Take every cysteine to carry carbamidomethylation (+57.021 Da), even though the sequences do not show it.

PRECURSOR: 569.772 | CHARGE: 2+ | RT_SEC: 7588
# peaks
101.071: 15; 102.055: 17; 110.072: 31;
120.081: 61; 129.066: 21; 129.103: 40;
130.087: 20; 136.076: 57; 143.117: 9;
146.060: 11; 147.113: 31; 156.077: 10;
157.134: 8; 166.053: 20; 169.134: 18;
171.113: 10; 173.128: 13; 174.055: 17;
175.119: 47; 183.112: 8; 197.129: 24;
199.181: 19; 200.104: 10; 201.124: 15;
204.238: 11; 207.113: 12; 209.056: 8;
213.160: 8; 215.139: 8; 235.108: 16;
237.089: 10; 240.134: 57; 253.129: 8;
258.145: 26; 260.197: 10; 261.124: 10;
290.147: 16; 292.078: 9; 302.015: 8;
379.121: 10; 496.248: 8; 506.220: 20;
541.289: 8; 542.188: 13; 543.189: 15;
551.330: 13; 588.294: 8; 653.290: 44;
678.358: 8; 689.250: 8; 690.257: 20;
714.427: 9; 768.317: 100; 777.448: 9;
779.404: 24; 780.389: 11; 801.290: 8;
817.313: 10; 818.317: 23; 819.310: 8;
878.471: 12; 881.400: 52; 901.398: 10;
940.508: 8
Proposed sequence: GSLIDFSEDR (confidence 99%)
Modified residues: none; Share of listed intensity explained: 36%; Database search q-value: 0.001; Precursor neutral mass: 1137.529 Da; Residues the ladder does not order: G1-L3, S7-E8
Marked peaks: y1 = 175.119, y2 = 290.147, y4 = 506.220, y5 = 653.290, y6 = 768.317, y7 = 881.400, b3 = 258.145, b3-H2O = 240.134, imm(E) = 102.055, imm(F) = 120.081

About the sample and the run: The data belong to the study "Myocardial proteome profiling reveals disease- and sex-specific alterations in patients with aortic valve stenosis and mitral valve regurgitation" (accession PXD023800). organism=Homo sapiens. Experimental condition: run type: pooled QC; method: Q Exactive HF-X, label-free data-dependent acquisition, unfractionated. enzyme=trypsin. How were the ions fragmented? By HCD.